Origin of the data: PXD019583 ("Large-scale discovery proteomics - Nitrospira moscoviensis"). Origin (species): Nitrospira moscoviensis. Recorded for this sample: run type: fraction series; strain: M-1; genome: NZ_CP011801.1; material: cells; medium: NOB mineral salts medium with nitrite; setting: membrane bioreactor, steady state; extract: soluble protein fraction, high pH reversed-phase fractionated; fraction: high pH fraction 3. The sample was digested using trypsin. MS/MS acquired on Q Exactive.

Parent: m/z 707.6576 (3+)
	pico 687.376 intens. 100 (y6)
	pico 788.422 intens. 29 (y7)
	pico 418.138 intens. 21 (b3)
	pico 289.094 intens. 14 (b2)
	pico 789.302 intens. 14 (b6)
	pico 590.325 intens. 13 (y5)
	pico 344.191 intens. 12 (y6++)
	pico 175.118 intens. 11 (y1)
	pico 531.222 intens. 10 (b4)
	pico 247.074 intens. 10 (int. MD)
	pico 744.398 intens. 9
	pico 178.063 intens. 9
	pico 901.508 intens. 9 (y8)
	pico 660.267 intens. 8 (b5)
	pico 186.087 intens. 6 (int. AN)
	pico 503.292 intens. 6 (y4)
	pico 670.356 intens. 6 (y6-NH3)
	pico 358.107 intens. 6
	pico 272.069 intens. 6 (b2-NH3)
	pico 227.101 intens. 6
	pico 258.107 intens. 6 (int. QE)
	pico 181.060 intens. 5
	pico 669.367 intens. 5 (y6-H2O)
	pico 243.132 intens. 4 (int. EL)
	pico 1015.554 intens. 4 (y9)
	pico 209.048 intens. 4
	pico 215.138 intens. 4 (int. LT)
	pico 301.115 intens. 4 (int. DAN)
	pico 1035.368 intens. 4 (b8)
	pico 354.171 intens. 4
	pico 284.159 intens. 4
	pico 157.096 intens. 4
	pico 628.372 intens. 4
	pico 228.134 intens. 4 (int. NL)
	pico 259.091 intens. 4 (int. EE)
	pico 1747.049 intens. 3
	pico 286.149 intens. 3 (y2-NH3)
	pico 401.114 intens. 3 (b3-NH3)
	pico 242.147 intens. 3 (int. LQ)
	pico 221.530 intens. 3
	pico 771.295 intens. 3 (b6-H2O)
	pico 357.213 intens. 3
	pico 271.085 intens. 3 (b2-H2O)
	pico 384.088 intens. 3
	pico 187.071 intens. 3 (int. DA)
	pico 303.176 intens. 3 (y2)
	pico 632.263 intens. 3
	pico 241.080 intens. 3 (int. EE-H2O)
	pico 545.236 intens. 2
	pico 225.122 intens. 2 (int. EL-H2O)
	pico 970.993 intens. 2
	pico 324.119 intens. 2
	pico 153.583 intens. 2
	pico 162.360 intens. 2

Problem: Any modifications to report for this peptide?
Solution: Yes, the peptide bears carbamidomethylation on C1.

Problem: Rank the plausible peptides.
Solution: C(cam)QELEEMDANLTPSSLQR, probability 0.99

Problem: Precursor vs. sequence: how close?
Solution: m/z calculated: 707.6577. Resulting error: -0.2 ppm.

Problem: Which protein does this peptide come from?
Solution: Uncharacterized protein (NITMOv2_0252, A0A0K2G6U1), residues 51 to 68.

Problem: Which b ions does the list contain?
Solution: b2, b3, b4, b5, b6 and b8.

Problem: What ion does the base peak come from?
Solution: Ion y6 is the peak at m/z 687.376: the last 6 residues (PSSLQR), charge 1+.